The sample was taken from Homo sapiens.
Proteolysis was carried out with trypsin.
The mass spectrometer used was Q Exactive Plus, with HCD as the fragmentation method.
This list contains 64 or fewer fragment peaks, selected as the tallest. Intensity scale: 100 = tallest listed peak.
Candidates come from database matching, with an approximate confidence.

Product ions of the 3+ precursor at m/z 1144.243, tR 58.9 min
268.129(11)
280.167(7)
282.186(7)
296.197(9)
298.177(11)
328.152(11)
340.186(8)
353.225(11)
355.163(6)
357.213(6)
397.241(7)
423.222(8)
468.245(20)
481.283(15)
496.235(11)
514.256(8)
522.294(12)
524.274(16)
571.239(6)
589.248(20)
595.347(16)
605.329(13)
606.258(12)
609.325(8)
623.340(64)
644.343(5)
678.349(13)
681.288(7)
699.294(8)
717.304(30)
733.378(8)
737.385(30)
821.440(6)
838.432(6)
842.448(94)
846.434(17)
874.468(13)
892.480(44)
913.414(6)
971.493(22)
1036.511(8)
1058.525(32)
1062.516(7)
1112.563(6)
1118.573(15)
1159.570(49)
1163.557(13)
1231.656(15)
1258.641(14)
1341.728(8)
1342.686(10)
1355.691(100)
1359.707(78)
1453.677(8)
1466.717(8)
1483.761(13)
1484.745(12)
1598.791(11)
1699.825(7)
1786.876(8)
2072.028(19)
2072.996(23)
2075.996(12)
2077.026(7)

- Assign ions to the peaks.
  y2 282.186; y3 353.225; y4 481.283; y5 644.343; y7 842.448; y8 971.493; y9 1058.525; y10 1159.570; y11 1258.641; y12 1355.691; y12²⁺ 678.349; y13 1483.761; y14 1598.791; y15 1699.825; y16 1786.876; y19²⁺ 1036.511; b3 328.152; b5 524.274; b6 623.340; b8 821.440; b9 892.480; b11 1118.573; b12 1231.656; b13 1359.707; b20 2075.996; y13-NH3 1466.717; y13-H2O²⁺ 733.378; b6-H2O 605.329; b9-H2O 874.468; b13-H2O 1341.728; b13-NH3 1342.686; a6 595.347; int. VPT-H2O 280.167; int. PVV 296.197; int. VPT 298.177; int. PEL 340.186; int. PEPV 423.222; int. PELQ 468.245; int. PEPVV 522.294; int. PSTSTD 589.248; int. PTAPEL 609.325

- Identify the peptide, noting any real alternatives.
  TPEPVVPTAPELQPSTSTDQPVTSEPTYQATR[Label:13C(6)], almost certain, 99%

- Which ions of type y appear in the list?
  y2, y3, y4, y5, y7, y8, y9, y10, y11, y12, y13, y14, y15, y16 and y19.

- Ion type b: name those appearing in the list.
  b3, b5, b6, b8, b9, b11, b12, b13 and b20.

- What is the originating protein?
  Mediator of DNA damage checkpoint protein 1 (MDC1, Q14676), residues 1239 to 1270.